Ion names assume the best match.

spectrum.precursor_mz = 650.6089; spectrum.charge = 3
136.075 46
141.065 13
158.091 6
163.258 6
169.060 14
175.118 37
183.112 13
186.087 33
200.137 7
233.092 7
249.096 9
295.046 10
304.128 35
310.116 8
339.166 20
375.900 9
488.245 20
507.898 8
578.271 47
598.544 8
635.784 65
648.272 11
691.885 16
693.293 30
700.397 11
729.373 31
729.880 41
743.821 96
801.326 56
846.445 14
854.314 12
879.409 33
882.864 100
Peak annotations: 175.118 -> y(1) +R | 488.245 -> y(4) +PSE | 648.272 -> y(5) +C[+57.0215] | 578.271 -> y(9)²⁺ | 635.784 -> y(10)²⁺ +D | 693.293 -> y(11)²⁺ +D | 743.821 -> y(12)²⁺ +T | 801.326 -> y(13)²⁺ +D | 882.864 -> y(14)²⁺ +Y | 186.087 -> b(2) +AN | 169.060 -> b(2)-NH3 | 158.091 -> a(2) | 136.075 -> imm(Y)
Leading candidate: ANYDTDDRFGFC[+57.0215]PSER
Probability correct: 99%
Mods: carbamidomethylation on C12 | Formula: C82H116N24O30S | Theoretical neutral mass: 1948.8010 Da | Precursor error: +2.0 ppm | Share of listed intensity explained: 64% | From protein: Matrix metalloproteinase-9 (MMP9, P14780) | Position in protein: 260-275 | Organism: Homo sapiens | Neutral mass: 1948.805 Da | Stretches of unproven order: A1-N2, R8-F11, P13-E15

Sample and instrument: Taxon: Homo sapiens. Recorded for this sample: material: urine; method: MStern blot, Q Exactive, 75 min gradient, DDA. MS2 fragmentation method: HCD.